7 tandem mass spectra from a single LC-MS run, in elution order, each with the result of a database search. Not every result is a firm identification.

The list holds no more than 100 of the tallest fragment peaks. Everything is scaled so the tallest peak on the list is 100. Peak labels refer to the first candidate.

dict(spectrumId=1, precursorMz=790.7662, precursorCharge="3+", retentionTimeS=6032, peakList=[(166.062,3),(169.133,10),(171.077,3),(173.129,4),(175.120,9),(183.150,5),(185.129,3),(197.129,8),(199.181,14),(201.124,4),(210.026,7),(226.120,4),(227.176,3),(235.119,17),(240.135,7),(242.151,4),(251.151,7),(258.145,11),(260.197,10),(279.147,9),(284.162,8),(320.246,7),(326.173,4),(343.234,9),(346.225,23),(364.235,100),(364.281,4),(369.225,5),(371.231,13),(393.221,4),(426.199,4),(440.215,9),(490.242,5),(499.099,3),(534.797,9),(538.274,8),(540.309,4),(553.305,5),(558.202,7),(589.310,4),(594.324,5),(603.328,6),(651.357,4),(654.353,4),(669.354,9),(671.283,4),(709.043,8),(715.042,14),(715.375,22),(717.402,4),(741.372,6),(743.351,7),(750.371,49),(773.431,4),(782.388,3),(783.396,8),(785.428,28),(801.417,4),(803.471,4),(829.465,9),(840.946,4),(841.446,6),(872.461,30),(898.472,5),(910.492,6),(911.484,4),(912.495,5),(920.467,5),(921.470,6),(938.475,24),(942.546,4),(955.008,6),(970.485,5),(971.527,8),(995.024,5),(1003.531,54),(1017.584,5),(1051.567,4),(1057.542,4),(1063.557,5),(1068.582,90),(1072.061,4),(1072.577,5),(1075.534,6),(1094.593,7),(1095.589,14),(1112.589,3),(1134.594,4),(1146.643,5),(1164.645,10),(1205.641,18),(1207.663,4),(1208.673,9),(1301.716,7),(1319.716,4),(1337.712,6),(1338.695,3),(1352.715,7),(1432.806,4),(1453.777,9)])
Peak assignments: y(1)+ +R (175.12), y(4)+ +NNS (490.24), y(5)+ +V (589.31), y(7)+ +PV (785.43), y(7)++ (393.22), y(8)+ +S (872.46), y(9)+ +V (971.53), y(10)+ +P (1068.58), y(10)++ (534.80), y(11)+ +H (1205.64), y(11)++ (603.33), y(12)+ +F (1352.72), y(13)+ +T (1453.78), y(15)++ +NI (840.95), y(16)++ +D (898.47), y(17)++ +I (955.01), y(18)++ +P (1003.53), y(18)+++ (669.35), y(19)++ +H (1072.06), y(19)+++ (715.04), b(2)+ +LI (227.18), b(3)+ +H (364.24), b(9)+ (1017.58), b(10)+ +F (1164.65), b(11)+ +H (1301.72), b(11)++ (651.36), b(15)++ (841.45), y(10)-NH3+ (1051.57), y(11)-H2O++ (594.32), y(18)-NH3++ (995.02), y(19)-NH3++ (1063.56), b(3)-H2O+ (346.23), b(10)-H2O+ (1146.64), a(2)+ (199.18), internal PV-CO (169.13), internal PV (197.13), internal HP (235.12), internal IH (251.15), internal PVS (284.16), internal PID (326.17), internal PIDN (440.22), internal PIDNI (553.31), internal PIDNIT (654.35), y(19)+++ iso1 (715.38)
Plausible peptides:
  LIHPIDNITFHPVSPVVNNSR isolated at M+1 (secure)
PTMs: none | Theoretical neutral mass: 2368.2652 Da | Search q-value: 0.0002

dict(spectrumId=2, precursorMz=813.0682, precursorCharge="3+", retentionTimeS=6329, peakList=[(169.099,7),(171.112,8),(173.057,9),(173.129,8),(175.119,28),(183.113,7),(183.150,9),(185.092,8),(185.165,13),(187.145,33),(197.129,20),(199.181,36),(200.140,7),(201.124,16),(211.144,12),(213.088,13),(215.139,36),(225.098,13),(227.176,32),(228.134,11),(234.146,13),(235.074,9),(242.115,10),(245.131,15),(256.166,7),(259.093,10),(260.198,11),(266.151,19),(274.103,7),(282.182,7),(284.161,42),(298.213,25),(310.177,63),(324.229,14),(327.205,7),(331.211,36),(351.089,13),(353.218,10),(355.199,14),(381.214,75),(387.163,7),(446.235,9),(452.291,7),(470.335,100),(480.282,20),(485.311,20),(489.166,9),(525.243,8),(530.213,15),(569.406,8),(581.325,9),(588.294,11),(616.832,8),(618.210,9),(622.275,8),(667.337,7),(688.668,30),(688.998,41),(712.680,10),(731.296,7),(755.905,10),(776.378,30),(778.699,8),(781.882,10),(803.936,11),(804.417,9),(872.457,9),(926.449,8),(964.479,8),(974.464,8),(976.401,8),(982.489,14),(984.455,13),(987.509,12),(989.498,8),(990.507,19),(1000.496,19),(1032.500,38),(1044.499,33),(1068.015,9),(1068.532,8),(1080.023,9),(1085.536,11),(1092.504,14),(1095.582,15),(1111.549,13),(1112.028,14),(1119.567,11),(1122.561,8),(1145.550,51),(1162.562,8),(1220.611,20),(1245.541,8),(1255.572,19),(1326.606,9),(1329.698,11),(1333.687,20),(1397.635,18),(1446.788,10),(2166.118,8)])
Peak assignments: y(1)+ +R (175.12), y(3)+ +GV (331.21), y(4)+ +D (446.24), y(9)+ (990.51), y(10)+ +E (1119.57), y(11)+ +T (1220.61), y(12)+ +L (1333.69), y(13)+ +I (1446.79), y(16)++ +M(+15.99)EE (926.45), y(18)++ +PD (1032.50), y(19)++ +A (1068.02), y(20)++ +S (1111.55), b(2)+ +IT (215.14), y(18)-CH4SO++ (1000.50), b(2)-H2O+ (197.13), b(3)-H2O+ (284.16), b(4)-H2O+ (355.20), b(19)-H2O++ (1044.50), a(2)+ (187.15), internal PDM(+15.99)E (489.17), internal PDM(+15.99)EE (618.21), internal PDM(+15.99)EEI (731.30)
Plausible peptides:
  ITSAPDM(+15.99)EEILTESESKLDGVR isolated at M+1 (secure)
PTMs: oxidation on M7 | Theoretical neutral mass: 2435.1738 Da | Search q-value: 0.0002

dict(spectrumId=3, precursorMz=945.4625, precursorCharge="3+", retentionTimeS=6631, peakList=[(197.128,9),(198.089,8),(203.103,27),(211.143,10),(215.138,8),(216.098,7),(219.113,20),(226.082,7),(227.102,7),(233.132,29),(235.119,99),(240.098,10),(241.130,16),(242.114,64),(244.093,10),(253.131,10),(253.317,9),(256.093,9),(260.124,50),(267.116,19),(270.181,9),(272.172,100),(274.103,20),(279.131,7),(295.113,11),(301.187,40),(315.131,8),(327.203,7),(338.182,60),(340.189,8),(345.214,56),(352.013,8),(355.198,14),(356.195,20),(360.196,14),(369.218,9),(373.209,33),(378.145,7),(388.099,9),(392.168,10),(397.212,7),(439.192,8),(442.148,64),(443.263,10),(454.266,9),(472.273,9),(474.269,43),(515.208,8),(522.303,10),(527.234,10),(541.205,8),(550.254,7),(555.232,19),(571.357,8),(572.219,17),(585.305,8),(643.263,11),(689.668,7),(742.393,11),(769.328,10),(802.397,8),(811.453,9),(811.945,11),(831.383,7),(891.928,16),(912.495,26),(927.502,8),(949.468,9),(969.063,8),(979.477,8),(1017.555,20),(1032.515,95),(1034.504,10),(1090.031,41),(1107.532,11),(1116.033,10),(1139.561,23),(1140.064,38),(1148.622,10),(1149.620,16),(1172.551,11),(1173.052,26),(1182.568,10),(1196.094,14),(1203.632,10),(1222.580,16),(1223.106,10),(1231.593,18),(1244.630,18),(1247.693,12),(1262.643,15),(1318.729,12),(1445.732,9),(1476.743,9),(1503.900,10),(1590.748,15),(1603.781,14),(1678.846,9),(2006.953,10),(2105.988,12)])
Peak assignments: y(4)+ (474.27), y(17)++ (891.93), y(20)++ +PAI (1032.52), y(21)++ +D (1090.03), y(22)++ +V (1139.56), b(2)+ +YM (295.11), b(3)+ +M(+15.99) (442.15), b(4)+ +I (555.23), b(6)+ +VD (769.33), a(2)+ (267.12), a(4)+ (527.23), internal SAG-H2O (198.09), internal SAG (216.10), internal M(+15.99)IV (360.20), internal PAIS (369.22), internal MM(+15.99)I (392.17), internal DPAI (397.21), y(22)++ iso1 (1140.06)
Plausible peptides:
  YMM(+15.99)IVDPAISSAGPAGSYRPYDEGLR isolated at M+2 (probable)
PTMs: oxidation on M3 | Theoretical neutral mass: 2831.3259 Da | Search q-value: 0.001

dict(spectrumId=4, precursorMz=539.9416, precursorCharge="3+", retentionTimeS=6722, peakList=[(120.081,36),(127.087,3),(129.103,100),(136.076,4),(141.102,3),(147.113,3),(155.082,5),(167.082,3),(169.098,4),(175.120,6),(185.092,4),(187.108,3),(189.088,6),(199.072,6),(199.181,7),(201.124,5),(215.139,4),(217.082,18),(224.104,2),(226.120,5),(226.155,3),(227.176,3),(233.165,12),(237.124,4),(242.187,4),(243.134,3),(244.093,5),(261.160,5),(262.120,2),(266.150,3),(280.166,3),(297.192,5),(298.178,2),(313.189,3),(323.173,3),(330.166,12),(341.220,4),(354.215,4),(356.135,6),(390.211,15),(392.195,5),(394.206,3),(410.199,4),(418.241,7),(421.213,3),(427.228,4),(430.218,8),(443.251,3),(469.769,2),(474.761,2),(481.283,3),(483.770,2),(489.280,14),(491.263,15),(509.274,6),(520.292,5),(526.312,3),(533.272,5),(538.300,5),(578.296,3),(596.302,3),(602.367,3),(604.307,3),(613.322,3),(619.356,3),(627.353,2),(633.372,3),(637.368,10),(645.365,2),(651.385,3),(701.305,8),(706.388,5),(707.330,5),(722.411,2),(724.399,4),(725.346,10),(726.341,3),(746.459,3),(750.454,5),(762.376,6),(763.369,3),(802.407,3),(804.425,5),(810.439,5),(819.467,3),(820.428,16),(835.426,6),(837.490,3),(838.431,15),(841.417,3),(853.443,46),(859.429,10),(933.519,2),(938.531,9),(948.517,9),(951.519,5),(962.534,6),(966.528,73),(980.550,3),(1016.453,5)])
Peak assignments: y(1)+ +R (175.12), y(4)+ +GAS (390.21), y(5)+ +V (489.28), y(6)+ +I (602.37), y(8)+ +SD (804.43), b(2)+ +HW(+31.99) (356.14), b(5)+ +PTF (701.31), b(8)+ +ISD (1016.45), y(8)-NH3++ (394.21), imm F (120.08)
Plausible peptides:
  HW(+31.99)PTFISDIVGASR (uncertain)

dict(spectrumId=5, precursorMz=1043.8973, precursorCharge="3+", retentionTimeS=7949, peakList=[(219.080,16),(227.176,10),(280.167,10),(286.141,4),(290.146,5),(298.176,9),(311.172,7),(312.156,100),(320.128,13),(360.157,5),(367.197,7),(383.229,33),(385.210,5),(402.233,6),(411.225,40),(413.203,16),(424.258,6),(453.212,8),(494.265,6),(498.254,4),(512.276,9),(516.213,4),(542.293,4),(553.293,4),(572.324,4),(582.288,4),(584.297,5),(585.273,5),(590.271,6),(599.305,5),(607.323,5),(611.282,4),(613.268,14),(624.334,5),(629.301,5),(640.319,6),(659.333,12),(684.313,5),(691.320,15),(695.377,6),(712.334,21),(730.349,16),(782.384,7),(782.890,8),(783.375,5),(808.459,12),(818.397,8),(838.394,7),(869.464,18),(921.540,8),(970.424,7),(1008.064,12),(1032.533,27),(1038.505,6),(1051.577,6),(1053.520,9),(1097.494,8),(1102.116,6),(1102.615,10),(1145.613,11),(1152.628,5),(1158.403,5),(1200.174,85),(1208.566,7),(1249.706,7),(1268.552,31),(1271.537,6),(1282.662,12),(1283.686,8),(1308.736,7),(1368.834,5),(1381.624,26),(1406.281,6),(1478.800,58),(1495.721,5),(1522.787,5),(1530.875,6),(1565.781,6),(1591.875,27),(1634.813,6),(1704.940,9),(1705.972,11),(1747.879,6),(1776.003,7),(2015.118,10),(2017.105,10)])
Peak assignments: y(5)+ (659.33), y(7)+ +PL (869.46), y(8)+ +Y (1032.53), y(9)+ +I (1145.61), y(10)+ +H (1282.66), y(12)+ +PV (1478.80), y(13)+ +L (1591.88), y(14)+ +I (1704.94), y(15)+ +A (1776.00), y(18)+ +PAA (2015.12), y(18)++ (1008.06), y(19)++ +S (1051.58), y(20)++ +T (1102.12), y(22)++ +PV (1200.17), y(23)++ +V (1249.71), b(2)+ +SM (219.08), b(3)+ +T (320.13), b(7)+ (730.35), b(6)-H2O+ (613.27), b(7)-H2O+ (712.33), internal TPV-H2O (280.17), internal TSP (286.14), internal TPV (298.18), internal PAAA (311.17), internal PVD (312.16), internal PVTS (385.21), internal PVDV (411.23), internal TPVD (413.20), internal PAAAI (424.26), y(20)++ iso1 (1102.62)
Plausible peptides:
  SMTPVDVPVTSPAAAILPVHIYPLPQQMR isolated at M+1 (secure)
PTMs: none | Theoretical neutral mass: 3127.6562 Da | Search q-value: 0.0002

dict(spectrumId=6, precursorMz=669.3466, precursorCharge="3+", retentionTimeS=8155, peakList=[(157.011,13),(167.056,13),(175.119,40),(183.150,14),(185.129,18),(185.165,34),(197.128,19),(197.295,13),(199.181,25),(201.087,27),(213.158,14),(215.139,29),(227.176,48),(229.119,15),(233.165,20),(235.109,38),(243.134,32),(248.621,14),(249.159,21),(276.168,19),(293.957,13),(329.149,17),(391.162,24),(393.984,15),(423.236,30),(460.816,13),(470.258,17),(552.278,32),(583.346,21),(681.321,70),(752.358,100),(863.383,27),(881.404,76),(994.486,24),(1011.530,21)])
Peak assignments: y(1)+ +R (175.12), y(2)+ +T (276.17), y(3)+ +F (423.24), y(4)+ +E (552.28), y(5)+ +E (681.32), y(6)+ +A (752.36), y(7)+ +E (881.40), y(8)+ +I (994.49), b(2)+ +LV (213.16), b(4)+ +EQ (470.26), b(5)+ +L (583.35), b(9)+ (1011.53), y(7)-H2O+ (863.38), a(2)+ (185.17), internal LL-CO (199.18), internal AE (201.09), internal EI-CO (215.14), internal LL (227.18), internal VE (229.12), internal EI (243.13)
Plausible peptides:
  LVEQLLDAEIEAEEFTR isolated at M+1 (secure)
PTMs: none | Theoretical neutral mass: 2004.0052 Da | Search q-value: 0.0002

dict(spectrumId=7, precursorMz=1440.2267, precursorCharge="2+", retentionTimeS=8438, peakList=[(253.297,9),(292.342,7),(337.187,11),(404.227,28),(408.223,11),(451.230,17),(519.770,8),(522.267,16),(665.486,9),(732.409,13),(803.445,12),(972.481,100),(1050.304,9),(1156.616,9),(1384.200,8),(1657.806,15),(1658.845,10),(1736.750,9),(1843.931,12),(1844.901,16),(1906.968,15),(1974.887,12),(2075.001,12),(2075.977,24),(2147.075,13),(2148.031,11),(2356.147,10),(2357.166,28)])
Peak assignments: y(4)+ (404.23), y(10)+ (972.48), y(12)+ +AL (1156.62), y(20)+ (2075.00), y(23)+ +PLA (2356.15), b(4)+ (337.19), b(5)+ +A (408.22), b(6)+ +N (522.27), b(8)+ +PL (732.41), b(9)+ +A (803.45), internal PPAAN (451.23), y(23)+ iso1 (2357.17)
Plausible peptides:
  APPAANPLATMSVELEEALPPTSADGTAR isolated at M+2 (probable)
PTMs: none | Theoretical neutral mass: 2876.4226 Da | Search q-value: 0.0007

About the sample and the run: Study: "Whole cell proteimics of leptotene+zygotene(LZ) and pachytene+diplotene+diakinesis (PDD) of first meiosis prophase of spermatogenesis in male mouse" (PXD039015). Sample species: Mus musculus. The peptides come from proteins digested with trypsin. For these measurements the instrument was Q Exactive Plus and fragmentation was done by HCD.